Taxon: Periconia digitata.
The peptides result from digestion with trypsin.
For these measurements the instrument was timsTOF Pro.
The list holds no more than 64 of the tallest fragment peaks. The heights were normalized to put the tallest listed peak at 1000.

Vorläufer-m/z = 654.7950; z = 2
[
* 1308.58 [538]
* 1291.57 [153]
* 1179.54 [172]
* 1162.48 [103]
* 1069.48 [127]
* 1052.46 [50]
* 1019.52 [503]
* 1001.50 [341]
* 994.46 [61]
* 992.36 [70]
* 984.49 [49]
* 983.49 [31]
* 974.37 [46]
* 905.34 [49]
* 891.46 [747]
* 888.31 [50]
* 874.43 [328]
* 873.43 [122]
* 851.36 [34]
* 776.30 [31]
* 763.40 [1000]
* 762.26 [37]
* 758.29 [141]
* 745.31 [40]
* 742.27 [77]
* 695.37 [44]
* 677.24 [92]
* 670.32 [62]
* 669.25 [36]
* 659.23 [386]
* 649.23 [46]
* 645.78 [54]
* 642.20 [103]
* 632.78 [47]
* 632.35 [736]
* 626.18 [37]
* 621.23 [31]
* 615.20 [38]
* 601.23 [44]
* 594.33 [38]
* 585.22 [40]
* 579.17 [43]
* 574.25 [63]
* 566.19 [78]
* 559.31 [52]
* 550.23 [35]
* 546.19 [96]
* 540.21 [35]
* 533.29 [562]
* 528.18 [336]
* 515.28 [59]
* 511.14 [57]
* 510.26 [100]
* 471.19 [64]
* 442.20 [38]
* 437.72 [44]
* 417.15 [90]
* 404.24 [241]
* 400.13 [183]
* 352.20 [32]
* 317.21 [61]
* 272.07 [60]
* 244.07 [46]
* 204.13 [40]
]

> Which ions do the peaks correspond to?
mz,ion
204.13,y2
317.21,y3
404.24,y4
533.29,y5
632.35,y6
763.40,y7
891.46,y8
1019.52,y9
510.26,y9++
1179.54,y10
546.19,b4
677.24,b5
776.30,b6
905.34,b7
992.36,b8
1162.48,b10
515.28,y5-H2O
873.43,y8-H2O
874.43,y8-NH3
437.72,y8-NH3++
1001.50,y9-H2O
272.07,b2-H2O
400.13,b3-H2O
528.18,b4-H2O
659.23,b5-H2O
758.29,b6-H2O
888.31,b7-NH3
974.37,b8-H2O
649.23,a5
645.78,precursor-H2O++
1308.58,precursor
417.15,int. C[+57.0215]QQ

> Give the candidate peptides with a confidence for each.
* EC[+57.0215]QQMVESLGK, probability 99%

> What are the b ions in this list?
b4, b5, b6, b7, b8 and b10.

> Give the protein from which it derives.
Vacuolar protein sorting-associated protein 1 (PDIGIT_LOCUS2932, A0A9W4U4V0), residues 775 to 785.